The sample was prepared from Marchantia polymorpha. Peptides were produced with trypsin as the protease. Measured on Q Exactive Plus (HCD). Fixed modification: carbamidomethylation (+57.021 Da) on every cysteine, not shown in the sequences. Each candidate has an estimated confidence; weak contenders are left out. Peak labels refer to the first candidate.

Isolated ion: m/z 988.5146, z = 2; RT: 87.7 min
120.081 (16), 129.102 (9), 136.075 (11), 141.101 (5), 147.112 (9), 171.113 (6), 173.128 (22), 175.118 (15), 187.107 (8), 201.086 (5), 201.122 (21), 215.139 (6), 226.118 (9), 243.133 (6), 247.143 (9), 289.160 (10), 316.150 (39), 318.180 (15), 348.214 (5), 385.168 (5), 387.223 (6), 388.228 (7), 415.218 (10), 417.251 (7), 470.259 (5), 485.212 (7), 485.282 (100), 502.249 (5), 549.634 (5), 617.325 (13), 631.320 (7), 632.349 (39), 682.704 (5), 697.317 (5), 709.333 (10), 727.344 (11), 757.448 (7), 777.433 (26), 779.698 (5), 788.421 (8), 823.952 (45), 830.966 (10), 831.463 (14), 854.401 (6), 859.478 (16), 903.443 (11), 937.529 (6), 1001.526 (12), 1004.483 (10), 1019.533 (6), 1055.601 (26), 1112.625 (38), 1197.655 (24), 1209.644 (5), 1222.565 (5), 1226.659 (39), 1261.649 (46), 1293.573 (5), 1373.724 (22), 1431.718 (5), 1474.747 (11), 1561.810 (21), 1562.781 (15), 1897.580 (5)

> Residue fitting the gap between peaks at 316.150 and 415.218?
The gap equals 99.068 and corresponds to valine (V), which has a residue mass of 99.068.

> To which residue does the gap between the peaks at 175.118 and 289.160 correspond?
A gap of 114.042 fits asparagine (N), residue mass 114.043.

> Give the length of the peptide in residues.
Residues: 18.

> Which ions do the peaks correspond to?
120.081 → Imm-F
173.128 → a2
175.118 → y1
187.107 → internal VS
201.122 → b2
289.160 → y2
316.150 → b3
387.223 → a4
388.228 → y3
415.218 → b4
485.282 → y4
502.249 → b5
632.349 → y5
859.478 → y7
1055.601 → y9
1112.625 → y10
1209.644 → y11-NH3
1226.659 → y11
1373.724 → y12
1561.810 → y14

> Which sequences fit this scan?
TVDVSTFNGPVNIFPVNR (99%)

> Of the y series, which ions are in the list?
y1, y2, y3, y4, y5, y7, y9, y10, y11, y12 and y14.

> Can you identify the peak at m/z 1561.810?
What appears at m/z 1561.810 is y14, namely the last 14 residues (STFNGPVNIFPVNR), charge 1+.

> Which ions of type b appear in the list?
b2, b3, b4 and b5.